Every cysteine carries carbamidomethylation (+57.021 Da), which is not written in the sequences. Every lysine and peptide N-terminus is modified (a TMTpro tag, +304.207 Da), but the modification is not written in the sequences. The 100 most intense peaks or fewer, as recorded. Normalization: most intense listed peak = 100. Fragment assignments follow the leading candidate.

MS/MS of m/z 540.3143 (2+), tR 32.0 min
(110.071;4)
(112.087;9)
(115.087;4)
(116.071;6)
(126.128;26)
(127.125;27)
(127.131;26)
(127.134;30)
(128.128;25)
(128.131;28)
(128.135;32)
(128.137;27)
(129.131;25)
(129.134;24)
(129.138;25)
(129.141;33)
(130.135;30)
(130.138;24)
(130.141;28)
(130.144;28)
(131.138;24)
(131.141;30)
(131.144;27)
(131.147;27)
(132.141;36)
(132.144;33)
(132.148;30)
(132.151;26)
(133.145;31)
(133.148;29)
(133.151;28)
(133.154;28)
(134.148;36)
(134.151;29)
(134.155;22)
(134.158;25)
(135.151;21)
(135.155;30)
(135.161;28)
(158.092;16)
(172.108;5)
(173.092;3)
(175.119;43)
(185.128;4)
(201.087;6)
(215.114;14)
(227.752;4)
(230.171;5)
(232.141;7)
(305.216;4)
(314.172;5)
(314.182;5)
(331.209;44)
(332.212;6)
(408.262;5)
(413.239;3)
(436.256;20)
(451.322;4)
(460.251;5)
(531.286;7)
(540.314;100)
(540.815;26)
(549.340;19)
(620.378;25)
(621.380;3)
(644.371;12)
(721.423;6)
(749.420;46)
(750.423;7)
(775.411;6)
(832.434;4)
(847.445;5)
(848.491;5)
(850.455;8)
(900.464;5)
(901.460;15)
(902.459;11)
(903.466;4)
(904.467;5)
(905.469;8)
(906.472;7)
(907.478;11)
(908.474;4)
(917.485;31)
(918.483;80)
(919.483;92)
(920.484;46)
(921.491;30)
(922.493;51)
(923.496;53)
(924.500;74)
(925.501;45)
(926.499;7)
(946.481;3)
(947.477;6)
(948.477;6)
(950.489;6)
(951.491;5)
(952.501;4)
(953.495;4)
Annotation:
- 175.119: y1
- 232.141: y2
- 331.209: y3
- 460.251: y4
- 531.286: y5
- 644.371: y6
- 436.256: b1
- 549.340: b2
- 620.378: b3
- 749.420: b4
- 848.491: b5
- 158.092: y1-NH3
- 215.114: y2-NH3
- 314.182: y3-NH3
- 408.262: a1
- 721.423: a4
- 540.314: precursor++
- 314.172: internal LAE
- 413.239: internal LAEV
- 112.087: imm R-NH3
- 305.216: intact tag
- 126.128: reporter ion
- 127.125: reporter ion
- 127.131: reporter ion
- 127.134: reporter ion
- 128.128: reporter ion
- 128.131: reporter ion
- 128.135: reporter ion
- 128.137: reporter ion
- 129.131: reporter ion
- 129.134: reporter ion
- 129.138: reporter ion
- 129.141: reporter ion
- 130.135: reporter ion
- 130.138: reporter ion
- 130.141: reporter ion
- 130.144: reporter ion
- 131.138: reporter ion
- 131.141: reporter ion
- 131.144: reporter ion
- 131.147: reporter ion
- 132.141: reporter ion
- 132.144: reporter ion
- 132.148: reporter ion
- 132.151: reporter ion
- 133.145: reporter ion
- 133.148: reporter ion
- 133.151: reporter ion
- 133.154: reporter ion
- 134.148: reporter ion
- 134.151: reporter ion
- 134.155: reporter ion
- 134.158: reporter ion
- 135.151: reporter ion
- 135.155: reporter ion
- 135.161: reporter ion
- 332.212: y3 M+1
- 540.815: precursor++ M+1
- 621.380: b3 M+1
- 750.423: b4 M+1
ID: MLAEVGR, probability 0.99
Precursor error: +1.0 ppm
Explained intensity: 68%
Backbone bonds with an ion: 6 of 6
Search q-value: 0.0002

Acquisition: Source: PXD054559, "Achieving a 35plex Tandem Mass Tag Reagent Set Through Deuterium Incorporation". organism=Homo sapiens. Experimental condition: material: cells. Digestion of the proteins employed trypsin. Frag. method: HCD.